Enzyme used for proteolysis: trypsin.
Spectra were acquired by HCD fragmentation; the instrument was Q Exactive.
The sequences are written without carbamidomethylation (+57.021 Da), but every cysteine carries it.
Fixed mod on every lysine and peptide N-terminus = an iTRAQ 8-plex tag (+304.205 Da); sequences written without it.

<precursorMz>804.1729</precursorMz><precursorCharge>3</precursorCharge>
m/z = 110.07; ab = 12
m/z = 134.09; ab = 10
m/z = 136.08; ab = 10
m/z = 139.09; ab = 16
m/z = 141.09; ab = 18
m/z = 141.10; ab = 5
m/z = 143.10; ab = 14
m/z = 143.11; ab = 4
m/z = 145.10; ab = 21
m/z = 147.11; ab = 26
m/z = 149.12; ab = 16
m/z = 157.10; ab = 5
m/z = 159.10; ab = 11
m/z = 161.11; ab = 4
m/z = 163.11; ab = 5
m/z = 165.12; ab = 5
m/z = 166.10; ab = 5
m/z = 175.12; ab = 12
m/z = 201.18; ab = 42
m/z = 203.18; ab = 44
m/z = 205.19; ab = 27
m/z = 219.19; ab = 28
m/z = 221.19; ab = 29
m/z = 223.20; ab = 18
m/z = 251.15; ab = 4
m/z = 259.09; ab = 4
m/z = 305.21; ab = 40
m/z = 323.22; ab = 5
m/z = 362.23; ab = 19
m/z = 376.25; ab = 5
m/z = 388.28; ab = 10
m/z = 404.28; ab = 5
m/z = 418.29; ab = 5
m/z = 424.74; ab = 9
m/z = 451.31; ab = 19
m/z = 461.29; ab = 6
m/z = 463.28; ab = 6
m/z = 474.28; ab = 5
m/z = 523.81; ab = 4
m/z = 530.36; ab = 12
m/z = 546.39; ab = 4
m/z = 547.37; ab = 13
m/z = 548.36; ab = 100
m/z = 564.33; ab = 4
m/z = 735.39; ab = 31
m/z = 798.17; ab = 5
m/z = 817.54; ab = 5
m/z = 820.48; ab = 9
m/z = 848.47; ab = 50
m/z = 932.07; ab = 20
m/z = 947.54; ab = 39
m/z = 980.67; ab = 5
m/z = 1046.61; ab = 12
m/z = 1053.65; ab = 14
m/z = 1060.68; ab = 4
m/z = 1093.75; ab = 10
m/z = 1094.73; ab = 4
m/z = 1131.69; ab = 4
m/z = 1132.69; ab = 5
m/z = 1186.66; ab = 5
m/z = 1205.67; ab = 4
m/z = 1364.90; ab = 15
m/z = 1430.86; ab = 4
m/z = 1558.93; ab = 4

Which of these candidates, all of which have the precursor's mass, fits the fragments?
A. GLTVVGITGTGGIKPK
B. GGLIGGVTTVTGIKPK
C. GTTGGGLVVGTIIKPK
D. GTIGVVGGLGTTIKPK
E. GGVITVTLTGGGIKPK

C
Count the b and y ions that match: 8 for A, 8 for B, 15 for C, 9 for D and 8 for E.

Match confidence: near certain
What each peak is: {"b1": 362.23, "y1": 451.31, "b2": 463.28, "y2-H2O": 530.36, "y4²⁺": 547.37, "y2": 548.36, "b3": 564.33, "b6": 735.39, "parent-H2O³⁺": 798.17, "a7": 820.48, "b7": 848.47, "b14²⁺": 932.07, "b8": 947.54, "y3": 980.67, "b9": 1046.61, "y4": 1093.75, "b11-H2O": 1186.66, "y7": 1364.90, "b13": 1430.86}